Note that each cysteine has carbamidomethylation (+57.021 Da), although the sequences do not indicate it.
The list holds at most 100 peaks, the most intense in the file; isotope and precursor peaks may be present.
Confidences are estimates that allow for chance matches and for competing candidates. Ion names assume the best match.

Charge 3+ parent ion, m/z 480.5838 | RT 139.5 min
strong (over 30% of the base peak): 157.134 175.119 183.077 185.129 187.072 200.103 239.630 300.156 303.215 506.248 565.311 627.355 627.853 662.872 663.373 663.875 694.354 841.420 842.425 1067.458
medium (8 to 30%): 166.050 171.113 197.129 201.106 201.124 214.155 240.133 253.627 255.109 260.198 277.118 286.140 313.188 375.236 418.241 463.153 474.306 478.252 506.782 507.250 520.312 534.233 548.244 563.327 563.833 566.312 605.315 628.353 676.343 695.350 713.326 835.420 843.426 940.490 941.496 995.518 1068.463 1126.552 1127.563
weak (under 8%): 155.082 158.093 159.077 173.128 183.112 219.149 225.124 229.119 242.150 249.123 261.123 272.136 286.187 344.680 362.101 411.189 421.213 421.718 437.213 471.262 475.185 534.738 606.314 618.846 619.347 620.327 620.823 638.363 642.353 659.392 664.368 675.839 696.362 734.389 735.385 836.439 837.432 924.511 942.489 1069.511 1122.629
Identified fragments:
260.198  y2 +IK
835.420  y7
272.136  b2 +DR
506.248  b4 +PH
253.627  b4++
605.315  b5 +V
1067.458  b9
534.233  b9++
255.109  b2-NH3
344.680  b6-H2O++
478.252  a4
507.250  b4 iso1
534.738  b9++ iso1
606.314  b5 iso1
1068.463  b9 iso1
ID: DRPHVTMDDIIK
Reliability: 99%
Modifications: none | Elemental formula: C61H102N18O20S | Theoretical neutral mass: 1438.7238 Da | Matched intensity: 15% | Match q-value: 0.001

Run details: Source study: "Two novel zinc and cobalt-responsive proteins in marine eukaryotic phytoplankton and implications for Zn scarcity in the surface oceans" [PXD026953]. Log-phase biomass pooled from duplicate cultures; SDS/HEPES lysis, DTT/iodoacetamide, magnetic bead (SP3-like) cleanup, overnight trypsin digestion; reverse-phase LC-MS/MS on a Q Exactive, technical triplicate injections, spectral counting. Protein cleavage by trypsin. Which instrument? Q Exactive.